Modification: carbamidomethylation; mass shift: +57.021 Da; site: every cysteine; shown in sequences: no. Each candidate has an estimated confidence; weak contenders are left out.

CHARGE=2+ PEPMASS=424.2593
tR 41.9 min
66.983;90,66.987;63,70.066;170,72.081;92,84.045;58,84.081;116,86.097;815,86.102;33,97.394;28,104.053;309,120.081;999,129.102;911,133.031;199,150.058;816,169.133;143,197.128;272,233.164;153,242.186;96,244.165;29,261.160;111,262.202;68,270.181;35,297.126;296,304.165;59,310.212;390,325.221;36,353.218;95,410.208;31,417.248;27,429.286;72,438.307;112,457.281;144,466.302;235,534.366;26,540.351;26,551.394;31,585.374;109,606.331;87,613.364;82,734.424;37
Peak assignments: 120.081 (F immonium), 150.058 (y1), 86.097 (L/I immonium), 310.212 (int IVP), 104.053 (M immonium), 197.128 (int VP), 70.066 (P immonium), 233.164 (int FI-CO), 457.281 (int IVPF), 169.133 (int VP-CO), 84.081 (K-NH3 immonium), 438.307 (b4), 261.160 (int FI), 585.374 (b5), 242.186 (b2), 72.081 (V immonium), 606.331 (y5), 410.208 (y3)
Best candidate: KIVPFIM (confidence 0.80)

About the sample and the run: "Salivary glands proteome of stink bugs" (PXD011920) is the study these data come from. Recorded for this sample: material: salivary glands (mature females); extract: soluble protein, trypsin digest. Proteolysis: trypsin. MS used: Q Exactive Plus.